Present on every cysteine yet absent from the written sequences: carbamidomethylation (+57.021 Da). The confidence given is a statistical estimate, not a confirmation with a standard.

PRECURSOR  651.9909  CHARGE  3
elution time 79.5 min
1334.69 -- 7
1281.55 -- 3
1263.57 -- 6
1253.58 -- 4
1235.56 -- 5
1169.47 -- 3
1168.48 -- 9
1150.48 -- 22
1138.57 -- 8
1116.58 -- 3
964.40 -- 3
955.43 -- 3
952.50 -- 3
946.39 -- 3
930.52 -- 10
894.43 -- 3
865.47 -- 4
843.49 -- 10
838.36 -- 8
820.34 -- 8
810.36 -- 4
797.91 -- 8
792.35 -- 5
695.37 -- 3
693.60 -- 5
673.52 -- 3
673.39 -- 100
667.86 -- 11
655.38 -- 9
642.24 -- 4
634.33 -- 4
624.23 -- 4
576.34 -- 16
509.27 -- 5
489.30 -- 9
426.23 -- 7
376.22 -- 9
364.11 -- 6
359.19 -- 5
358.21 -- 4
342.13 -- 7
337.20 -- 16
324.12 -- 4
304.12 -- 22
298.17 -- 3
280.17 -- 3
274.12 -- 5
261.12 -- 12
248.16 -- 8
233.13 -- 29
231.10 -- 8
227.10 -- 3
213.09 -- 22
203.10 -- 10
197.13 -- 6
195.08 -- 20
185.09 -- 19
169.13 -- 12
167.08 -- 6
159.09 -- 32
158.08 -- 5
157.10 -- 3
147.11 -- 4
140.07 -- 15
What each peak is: nothing assigned
Interpretation: no peptide assigned

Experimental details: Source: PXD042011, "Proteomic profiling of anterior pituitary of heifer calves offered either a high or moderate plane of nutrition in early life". The sample is from Bos taurus. Conditions of this sample: material: anterior pituitary; treatment: high plane of nutrition; time: 21 weeks of age. The proteins underwent trypsin digestion. Note that the data were acquired on Q Exactive HF with HCD fragmentation.